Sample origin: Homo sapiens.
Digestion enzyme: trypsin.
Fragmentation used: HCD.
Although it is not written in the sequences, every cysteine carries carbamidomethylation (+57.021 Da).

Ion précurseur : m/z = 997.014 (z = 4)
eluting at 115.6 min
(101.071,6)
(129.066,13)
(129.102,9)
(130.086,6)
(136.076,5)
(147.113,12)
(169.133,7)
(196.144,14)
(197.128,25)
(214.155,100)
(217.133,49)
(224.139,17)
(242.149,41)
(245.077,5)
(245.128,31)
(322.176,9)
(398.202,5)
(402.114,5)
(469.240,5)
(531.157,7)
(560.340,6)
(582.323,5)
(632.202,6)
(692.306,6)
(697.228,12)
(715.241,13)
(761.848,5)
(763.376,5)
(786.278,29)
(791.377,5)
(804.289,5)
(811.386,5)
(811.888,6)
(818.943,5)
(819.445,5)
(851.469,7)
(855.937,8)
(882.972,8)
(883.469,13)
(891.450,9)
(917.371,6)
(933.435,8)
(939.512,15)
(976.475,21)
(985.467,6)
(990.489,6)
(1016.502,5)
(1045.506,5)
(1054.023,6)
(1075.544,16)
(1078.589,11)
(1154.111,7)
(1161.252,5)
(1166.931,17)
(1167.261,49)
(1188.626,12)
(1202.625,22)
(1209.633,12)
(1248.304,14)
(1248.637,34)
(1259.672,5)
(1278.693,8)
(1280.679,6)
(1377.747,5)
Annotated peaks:
mz,ion
147.113,y1
1278.693,y12
1377.747,y13
818.943,y16(2+)
882.972,y17(2+)
939.512,y18(2+)
1154.111,y22(2+)
1166.931,y34(3+)
1248.304,y36(3+)
242.149,b2
1054.023,b20(2+)
129.102,y1-H2O
130.086,y1-NH3
224.139,b2-H2O
322.176,b3-NH3
469.240,b4-NH3
1045.506,b20-NH3(2+)
101.071,a1
214.155,a2
819.445,y16(2+) isotope
883.469,y17(2+) isotope
1167.261,y34(3+) isotope
1248.637,y36(3+) isotope
Assignment: QIPFPSGTPLHANSMVSENVIQSTAVTTVSSGTKEQIK picked at isotope +1
Est. probability: 55%
Close rivals: none found